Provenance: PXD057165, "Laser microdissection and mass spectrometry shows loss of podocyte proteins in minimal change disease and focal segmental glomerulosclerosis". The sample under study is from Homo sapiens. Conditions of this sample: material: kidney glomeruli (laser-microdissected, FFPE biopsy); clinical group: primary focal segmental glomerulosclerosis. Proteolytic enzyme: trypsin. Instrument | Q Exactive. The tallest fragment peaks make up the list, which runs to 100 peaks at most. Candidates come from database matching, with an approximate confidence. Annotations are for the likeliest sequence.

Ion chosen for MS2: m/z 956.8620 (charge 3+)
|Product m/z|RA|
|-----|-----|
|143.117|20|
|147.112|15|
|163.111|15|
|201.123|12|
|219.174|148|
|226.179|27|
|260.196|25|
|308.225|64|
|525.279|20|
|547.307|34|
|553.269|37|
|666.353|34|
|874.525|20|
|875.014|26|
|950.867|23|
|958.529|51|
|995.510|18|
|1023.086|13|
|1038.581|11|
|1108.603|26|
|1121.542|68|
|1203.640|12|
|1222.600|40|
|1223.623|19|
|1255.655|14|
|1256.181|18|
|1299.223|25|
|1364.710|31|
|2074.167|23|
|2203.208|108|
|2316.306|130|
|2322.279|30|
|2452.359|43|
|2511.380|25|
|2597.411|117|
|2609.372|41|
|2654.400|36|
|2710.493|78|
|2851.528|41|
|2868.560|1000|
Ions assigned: y1 +K (147.112), y2 +L (260.196), y5 +ASE (547.307), y10 (1121.542), y11 +T (1222.600), y12 +K(me) (1364.710), y19 (2074.167), y20 +E (2203.208), y21 +L (2316.306), y24 +SGH (2597.411), y24++ (1299.223), y25 +L (2710.493), b6 (553.269), b7 +L (666.353), b10 +ETV (995.510), b11 +I (1108.603), b17++ (874.525), b22 (2322.279), b25 +ASE (2609.372), a6 (525.279), precursor-H2O+++ (950.867), precursor (2868.560)
Leading candidate: SALSGHLETVILGLLK(me)TPAQYDASELK
Est. probability: 90%
Lower-ranked matches: none
Modifications: methylation on K16 | Chemical formula: C129H214N32O41 | Monoisotopic mass: 2867.5644 Da | Residues the ladder does not order: S1-A2, S4-H6, T9-V10, L12-L15, P18-D22, A23-E25